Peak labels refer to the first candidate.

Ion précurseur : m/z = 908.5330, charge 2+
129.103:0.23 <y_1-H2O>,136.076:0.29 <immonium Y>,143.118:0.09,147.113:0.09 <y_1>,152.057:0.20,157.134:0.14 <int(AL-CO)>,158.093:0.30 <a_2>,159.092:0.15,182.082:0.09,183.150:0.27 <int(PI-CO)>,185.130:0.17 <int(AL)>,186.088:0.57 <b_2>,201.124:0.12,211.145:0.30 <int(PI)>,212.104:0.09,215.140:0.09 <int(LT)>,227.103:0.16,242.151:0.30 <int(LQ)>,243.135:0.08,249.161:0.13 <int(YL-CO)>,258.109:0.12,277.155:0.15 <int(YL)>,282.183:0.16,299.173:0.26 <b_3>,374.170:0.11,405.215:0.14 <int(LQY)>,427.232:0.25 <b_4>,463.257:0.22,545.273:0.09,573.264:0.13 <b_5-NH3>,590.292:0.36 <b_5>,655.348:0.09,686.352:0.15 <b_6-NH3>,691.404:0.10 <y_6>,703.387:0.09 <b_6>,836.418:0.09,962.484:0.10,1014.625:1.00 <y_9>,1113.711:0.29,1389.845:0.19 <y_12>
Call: [Carbamidomethyl]-GALQYLVPILTQTLTK (medium, 70%)
Observed mass: 1815.051 Da

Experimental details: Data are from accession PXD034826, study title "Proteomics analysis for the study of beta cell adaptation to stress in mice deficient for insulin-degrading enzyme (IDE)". Species of origin: Mus musculus. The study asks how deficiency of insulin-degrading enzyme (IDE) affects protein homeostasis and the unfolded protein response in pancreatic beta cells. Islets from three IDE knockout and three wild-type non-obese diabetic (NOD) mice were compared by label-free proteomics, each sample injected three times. The proteins were cleaved with trypsin. Analysis was carried out on timsTOF. Processing: isotope clusters collapsed and converted to charge 1; other peaks left as measured.